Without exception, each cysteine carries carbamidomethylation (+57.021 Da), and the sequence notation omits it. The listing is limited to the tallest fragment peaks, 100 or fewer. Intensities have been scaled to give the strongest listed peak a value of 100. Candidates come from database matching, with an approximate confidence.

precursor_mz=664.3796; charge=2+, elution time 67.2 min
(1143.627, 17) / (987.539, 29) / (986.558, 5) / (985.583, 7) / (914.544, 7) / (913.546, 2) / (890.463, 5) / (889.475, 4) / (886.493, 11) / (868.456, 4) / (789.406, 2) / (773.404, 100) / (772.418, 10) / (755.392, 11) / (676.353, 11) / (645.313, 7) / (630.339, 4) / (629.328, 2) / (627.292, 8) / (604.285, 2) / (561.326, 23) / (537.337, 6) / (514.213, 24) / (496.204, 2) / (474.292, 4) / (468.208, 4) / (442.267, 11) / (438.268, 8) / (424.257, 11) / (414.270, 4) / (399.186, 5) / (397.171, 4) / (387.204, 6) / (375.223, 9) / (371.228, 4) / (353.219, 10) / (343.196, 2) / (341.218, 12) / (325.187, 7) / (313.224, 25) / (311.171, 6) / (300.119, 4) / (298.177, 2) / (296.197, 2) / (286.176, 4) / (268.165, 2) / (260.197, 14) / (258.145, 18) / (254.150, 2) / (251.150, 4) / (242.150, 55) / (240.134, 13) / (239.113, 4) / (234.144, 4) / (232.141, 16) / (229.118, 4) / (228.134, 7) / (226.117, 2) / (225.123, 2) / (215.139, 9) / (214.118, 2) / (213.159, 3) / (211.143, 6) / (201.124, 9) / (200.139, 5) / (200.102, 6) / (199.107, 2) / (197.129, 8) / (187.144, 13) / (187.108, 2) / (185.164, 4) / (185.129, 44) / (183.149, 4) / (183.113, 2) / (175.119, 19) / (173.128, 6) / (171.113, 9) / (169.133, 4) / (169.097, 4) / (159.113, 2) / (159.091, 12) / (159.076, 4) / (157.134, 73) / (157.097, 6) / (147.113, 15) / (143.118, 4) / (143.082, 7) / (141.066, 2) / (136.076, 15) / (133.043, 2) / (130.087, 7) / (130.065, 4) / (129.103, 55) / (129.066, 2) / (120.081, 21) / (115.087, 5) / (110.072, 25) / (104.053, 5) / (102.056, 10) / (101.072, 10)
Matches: {"AIGVTLPN[Deamidated]SVDLK": "99%"}
Modifications: deamidation on N8 | Error: +3.9 ppm | Bond coverage: 11 of 12 | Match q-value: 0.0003 | Protein: Elongation factor P (efp, Q1D0B7) | Location: 123-135 | Neutral mass: 1326.745 Da
Assigned peaks: y1-H2O = 129.103; y1-NH3 = 130.087; IG-CO internal = 143.118; y1 = 147.113; GV internal = 157.097; a2 = 157.134; SV-CO internal = 159.113; SV-H2O internal = 169.097; IG internal = 171.113; VT-CO internal = 173.128; VT-H2O internal = 183.113; LP-CO internal = 183.149; b2 = 185.129; SV internal = 187.108; TL-CO internal = 187.144; TL-H2O internal = 197.129; VT internal = 201.124; LP internal = 211.143; TL internal = 215.139; DL internal = 229.118; GVT-H2O internal = 240.134; b3 = 242.150; GVT internal = 258.145; y2 = 260.197; PN[Deamidated]S internal = 300.119; a4 = 313.224; b4 = 341.218; IGVT internal = 371.228; y3 = 375.223; y7²⁺ = 387.204; PN[Deamidated]SV internal = 399.186; a5 = 414.270; b5-H2O = 424.257; b5 = 442.267; y4 = 474.292; PN[Deamidated]SVD internal = 514.213; b6-H2O = 537.337; y5 = 561.326; y6 = 676.353; y7-H2O = 755.392; y7 = 773.404; y8 = 886.493; y9 = 987.539; y11 = 1143.627

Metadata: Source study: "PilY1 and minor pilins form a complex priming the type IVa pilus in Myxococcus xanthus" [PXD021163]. Sampled organism(s): Myxococcus xanthus DK 1622. Conditions of this sample: strain: DK1622 derivative. Proteins were proteolysed with trypsin. Spectra were acquired on Q Exactive.